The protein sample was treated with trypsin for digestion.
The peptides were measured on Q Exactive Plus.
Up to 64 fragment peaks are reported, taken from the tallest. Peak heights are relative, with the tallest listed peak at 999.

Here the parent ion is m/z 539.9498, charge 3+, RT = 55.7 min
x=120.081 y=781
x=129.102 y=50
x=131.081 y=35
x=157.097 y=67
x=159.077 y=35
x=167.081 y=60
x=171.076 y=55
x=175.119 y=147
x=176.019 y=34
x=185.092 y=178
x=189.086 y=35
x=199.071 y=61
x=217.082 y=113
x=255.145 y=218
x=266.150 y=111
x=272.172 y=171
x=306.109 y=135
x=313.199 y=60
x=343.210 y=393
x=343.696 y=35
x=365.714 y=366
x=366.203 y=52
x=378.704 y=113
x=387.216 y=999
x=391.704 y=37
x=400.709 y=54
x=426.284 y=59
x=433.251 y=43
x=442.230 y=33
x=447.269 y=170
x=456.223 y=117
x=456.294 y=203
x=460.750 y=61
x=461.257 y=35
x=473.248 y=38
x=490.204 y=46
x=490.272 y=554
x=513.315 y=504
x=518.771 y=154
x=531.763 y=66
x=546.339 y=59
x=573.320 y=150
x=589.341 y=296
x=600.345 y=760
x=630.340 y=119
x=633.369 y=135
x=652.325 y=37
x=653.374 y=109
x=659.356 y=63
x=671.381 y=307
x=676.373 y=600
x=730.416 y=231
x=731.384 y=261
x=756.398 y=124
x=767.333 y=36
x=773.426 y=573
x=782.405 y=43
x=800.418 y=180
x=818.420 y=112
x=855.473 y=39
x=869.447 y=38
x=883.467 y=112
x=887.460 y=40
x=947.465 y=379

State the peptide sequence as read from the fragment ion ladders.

The precursor has m/z 539.9498 and charge 3+, which gives a neutral mass of 1616.828 Da.

Stepping through the y ions from the C-terminus, beginning from water plus a proton (19.018):
y1 175.119: +156.101 = R
y2 272.172: +97.053 = P
y3 343.210: +71.038 = A
y4 456.294: +113.084 = L/I
y5 513.315: +57.021 = G
y6 600.345: +87.030 = S
y7 671.381: +71.036 = A
y8 800.418: +129.037 = E
y9 887.460: +87.042 = S
The gap from the last y ion to the whole peptide (MH+) is 730.37, which corresponds to residues left unassigned

b ions: N-terminus first, starting mass one proton (1.007):
b(n) 157.097: +156.090 = possibly R, or G + V (order not shown)
b(n) 313.199: +156.102 = R
b(n) 426.284: +113.085 = L/I
b(n) 573.320: +147.036 = M(+15.99)
b(n) 630.340: +57.020 = G
b(n) 731.384: +101.044 = T
b(n) 818.420: +87.036 = S
b(n) 947.465: +129.045 = E

Combined: <gap 156.090>RLM[Oxidation]GTSEASGLAPR. These steps give only the mass of each gap. L stands for leucine or isoleucine, which have the same mass.

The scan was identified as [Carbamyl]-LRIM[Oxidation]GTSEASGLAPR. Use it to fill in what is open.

- [Carbamyl]-L: calculated 156.090, observed 156.090
Total: 1616.830 Da calculated, 1616.828 Da from the precursor.

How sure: 85%
Marked peaks:
a1+ 129.10
internal GT-CO 131.08
b1+ 157.10
internal GT 159.08
internal TS-H2O 171.08
y1+ 175.12
internal TS 189.09
internal SE-H2O 199.07
internal SE 217.08
y2-NH3+ 255.15
y2+ 272.17
internal M[Oxidation]GT 306.11
b2+ 313.20
y3+ 343.21
b6++ 366.20
b3+ 426.28
y4+ 456.29
y5+ 513.32
b4+ 573.32
y6+ 600.35
b5+ 630.34
y7-H2O+ 653.37
y7+ 671.38
b6+ 731.38
y8-H2O+ 782.41
y8+ 800.42
b7+ 818.42
y9-H2O+ 869.45
b8-CH4SO+ 883.47
y9+ 887.46
b8+ 947.47